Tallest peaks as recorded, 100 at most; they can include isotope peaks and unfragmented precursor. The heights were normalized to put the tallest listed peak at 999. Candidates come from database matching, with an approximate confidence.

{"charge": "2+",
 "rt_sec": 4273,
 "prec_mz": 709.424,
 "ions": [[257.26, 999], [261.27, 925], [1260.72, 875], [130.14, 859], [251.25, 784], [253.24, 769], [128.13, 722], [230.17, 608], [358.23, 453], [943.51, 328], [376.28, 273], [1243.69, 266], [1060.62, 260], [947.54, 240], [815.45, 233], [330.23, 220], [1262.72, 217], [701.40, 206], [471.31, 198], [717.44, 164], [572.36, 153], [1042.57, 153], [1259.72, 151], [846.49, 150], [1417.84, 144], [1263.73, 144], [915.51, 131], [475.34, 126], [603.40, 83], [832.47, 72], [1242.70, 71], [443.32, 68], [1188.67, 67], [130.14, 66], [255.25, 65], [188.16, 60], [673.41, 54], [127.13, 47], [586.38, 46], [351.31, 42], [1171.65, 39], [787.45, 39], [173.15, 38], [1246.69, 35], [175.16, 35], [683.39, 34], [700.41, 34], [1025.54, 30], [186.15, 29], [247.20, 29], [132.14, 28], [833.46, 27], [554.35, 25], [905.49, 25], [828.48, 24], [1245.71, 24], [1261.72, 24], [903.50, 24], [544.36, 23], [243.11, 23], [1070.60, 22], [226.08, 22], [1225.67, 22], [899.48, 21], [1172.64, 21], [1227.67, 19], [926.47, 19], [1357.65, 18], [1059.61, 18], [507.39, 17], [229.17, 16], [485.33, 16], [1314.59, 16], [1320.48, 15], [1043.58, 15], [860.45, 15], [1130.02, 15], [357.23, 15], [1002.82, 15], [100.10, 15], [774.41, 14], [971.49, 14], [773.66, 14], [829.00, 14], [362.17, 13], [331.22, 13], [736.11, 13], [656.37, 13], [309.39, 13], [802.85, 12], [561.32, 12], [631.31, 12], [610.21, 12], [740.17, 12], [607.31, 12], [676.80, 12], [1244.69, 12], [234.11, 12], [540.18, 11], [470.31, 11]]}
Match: [+229.1629]-QLTENQVK[+229.1629] [firm, 99%]
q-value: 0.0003 | Species: Mytilus galloprovincialis | Order not shown by the fragments: none
Matched peaks: reporter ion 127.13, reporter ion 128.13, reporter ion 130.14, reporter ion 130.14, tag ion 230.17, a1 330.23, b1 358.23, y1 376.28, a2 443.32, b2 471.31, y2 475.34, a3 544.36, b3-H2O 554.35, b3 572.36, y3-NH3 586.38, y3 603.40, a4 673.41, b4-H2O 683.39, precursor-H2O 2+ 700.41, b4 701.40, y4 717.44, a5 787.45, b5 815.45, y5-H2O 828.48, y5 846.49, a6 915.51, b6-NH3 926.47, b6 943.51, y6 947.54, b7-NH3 1025.54, b7 1042.57, b7 isotope 1043.58, y7 1060.62, precursor 1417.84

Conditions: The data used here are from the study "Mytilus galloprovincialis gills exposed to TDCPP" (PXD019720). The analysed material came from Mytilus galloprovincialis. The sample: run type: fraction series; material: gills; mixed conditions: control, solvent control (acetone) and TDCPP 10 µg/L at 7 and 28 days; extract: high pH reversed-phase peptide fraction; fraction: fraction 4. The proteins underwent trypsin digestion. Instrument = LTQ Orbitrap Elite.